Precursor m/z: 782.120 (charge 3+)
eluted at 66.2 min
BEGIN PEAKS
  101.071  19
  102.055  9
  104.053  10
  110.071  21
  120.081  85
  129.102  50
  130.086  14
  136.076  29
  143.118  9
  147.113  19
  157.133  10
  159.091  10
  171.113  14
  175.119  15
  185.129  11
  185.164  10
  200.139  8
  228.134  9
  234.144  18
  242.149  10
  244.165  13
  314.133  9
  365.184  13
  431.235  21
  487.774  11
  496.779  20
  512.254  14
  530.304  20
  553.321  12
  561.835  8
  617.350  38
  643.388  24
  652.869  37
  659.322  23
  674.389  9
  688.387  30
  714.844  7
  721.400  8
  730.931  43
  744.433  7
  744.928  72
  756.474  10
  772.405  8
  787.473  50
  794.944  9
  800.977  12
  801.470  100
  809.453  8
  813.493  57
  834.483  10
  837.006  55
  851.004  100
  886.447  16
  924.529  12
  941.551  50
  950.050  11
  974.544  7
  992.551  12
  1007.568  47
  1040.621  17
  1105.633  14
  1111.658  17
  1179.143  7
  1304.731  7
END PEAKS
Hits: {"LDAHK[Carbamidomethyl]VLSALQAVQGLLVAQGR": 0.45, "LDAH[Carbamidomethyl]KVLSALQAVQGLLVAQGR": 0.10, "[Carbamidomethyl]-LDAHKVLSALQAVQGLLVAQGR": 0.10}
These differ only in where the modification sits.
Interpreted peaks, taking the likeliest candidate: Q immonium (101.071); H immonium (110.071); y1 (175.119); y4 (431.235); b9-H2O++ (487.774); b9++ (496.779); y5 (530.304); b10++ (553.321); b11++ (617.350); y6 (643.388); b12++ (652.869); b6 (721.400); y7 (756.474); b15++ (794.944); y8 (813.493); b7 (834.483); y9-NH3 (924.529); y9 (941.551); b9-H2O (974.544); b9 (992.551); y10 (1040.621); b10 (1105.633); y11 (1111.658); b12 (1304.731)

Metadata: Species in the dataset: Homo sapiens and Mycobacterium tuberculosis H37Rv. Proof-of-concept study testing whether pulmonary tuberculosis can be diagnosed from exhaled breath condensate (EBC) by detecting Mycobacterium tuberculosis lipids, lipoarabinomannan and proteins. Label-free proteomics compared individual EBCs from smear-positive adult TB patients and culture- or smear-positive children with healthy adults, healthy children and adults with bacterial pneumonia, and followed some children during anti-TB treatment. Conditions of this sample: material: exhaled breath condensate; extract: total protein, trypsin digest. For digestion, trypsin was used. Recorded on Q Exactive HF-X.